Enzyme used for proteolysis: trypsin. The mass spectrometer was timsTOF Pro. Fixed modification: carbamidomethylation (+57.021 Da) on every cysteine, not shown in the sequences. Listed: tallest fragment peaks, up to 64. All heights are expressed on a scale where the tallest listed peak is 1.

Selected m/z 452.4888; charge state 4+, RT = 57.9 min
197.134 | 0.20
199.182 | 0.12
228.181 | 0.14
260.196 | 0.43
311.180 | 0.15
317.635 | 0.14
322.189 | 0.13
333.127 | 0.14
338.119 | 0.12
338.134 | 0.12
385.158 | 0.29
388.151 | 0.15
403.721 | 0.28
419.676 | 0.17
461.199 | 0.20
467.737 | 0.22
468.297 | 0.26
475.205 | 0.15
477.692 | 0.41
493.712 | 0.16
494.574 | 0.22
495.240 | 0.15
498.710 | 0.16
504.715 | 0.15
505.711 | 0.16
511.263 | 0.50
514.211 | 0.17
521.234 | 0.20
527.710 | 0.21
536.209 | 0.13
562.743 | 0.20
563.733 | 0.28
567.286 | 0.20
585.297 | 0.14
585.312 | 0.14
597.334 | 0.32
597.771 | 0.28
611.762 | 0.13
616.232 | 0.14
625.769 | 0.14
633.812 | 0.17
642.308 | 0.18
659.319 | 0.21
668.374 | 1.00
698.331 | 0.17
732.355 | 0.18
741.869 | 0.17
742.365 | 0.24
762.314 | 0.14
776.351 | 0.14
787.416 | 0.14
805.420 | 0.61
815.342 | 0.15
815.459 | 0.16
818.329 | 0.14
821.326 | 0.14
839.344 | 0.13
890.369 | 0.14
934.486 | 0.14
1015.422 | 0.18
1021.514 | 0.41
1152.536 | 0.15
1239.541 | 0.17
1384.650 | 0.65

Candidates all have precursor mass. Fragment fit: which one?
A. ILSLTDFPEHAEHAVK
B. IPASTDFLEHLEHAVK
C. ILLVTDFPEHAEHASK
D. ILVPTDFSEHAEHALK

Choice D (ILVPTDFSEHAEHALK). Matching the b and y ions to the spectrum gives 0 for A, 2 for B, 3 for C and 12 for D.

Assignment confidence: 0.99
Fragment annotation: y2 260.196 | y4 468.297 | y5 597.334 | y6 668.374 | y7 805.420 | y8 934.486 | y8 2+ 467.737 | y9 1021.514 | y9 2+ 511.263 | y11 2+ 642.308 | y12 1384.650 | y13 3+ 494.574 | y7-H2O 787.416 | y13-H2O 2+ 732.355 | a2 199.182 | int. HAL 322.189 | int. HAEH 475.205